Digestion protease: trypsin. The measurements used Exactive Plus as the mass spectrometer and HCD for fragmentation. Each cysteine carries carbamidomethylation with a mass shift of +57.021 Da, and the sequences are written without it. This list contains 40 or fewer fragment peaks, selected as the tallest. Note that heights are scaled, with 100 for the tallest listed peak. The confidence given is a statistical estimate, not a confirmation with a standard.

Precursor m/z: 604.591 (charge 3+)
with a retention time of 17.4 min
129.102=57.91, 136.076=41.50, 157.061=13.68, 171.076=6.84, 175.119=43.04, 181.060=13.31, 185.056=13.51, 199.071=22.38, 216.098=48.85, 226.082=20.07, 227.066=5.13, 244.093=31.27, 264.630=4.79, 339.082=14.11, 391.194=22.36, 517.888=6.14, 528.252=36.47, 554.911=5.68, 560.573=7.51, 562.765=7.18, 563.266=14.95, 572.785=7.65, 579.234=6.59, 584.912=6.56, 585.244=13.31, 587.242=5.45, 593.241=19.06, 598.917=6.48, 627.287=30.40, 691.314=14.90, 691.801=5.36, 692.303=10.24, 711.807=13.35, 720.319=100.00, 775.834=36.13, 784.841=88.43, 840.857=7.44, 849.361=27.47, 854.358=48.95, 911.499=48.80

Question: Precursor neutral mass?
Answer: 1810.751 Da, found by subtracting 1.00728 from the m/z and multiplying the difference by 3.

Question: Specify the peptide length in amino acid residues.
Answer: Peptide length = 14 residues.

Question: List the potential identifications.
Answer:
  NEEGEERNYYHSER 99%

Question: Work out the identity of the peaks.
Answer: y_1 (175.12); y_3 (391.19); y_4 (528.25); y_4 2+ (264.63); y_5 (691.31); y_8 2+ (562.77); y_9 2+ (627.29); y_11 2+ (720.32); y_12 2+ (784.84); y_13 2+ (849.36); b_2 (244.09); y_11-NH3 2+ (711.81); y_12-H2O 2+ (775.83); b_2-H2O (226.08); b_2-NH3 (227.07); a_2 (216.10); parent-NH3 3+ (598.92); immonium Y (136.08)

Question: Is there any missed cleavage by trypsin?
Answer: The enzyme failed to cut after R7, giving a count of 1.

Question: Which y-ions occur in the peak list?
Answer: y1, y3, y4, y5, y8, y9, y11, y12 and y13.

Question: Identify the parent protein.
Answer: Heat shock protein Hsp20 (Moth_2505, Q2RFK2), residues 76 to 89.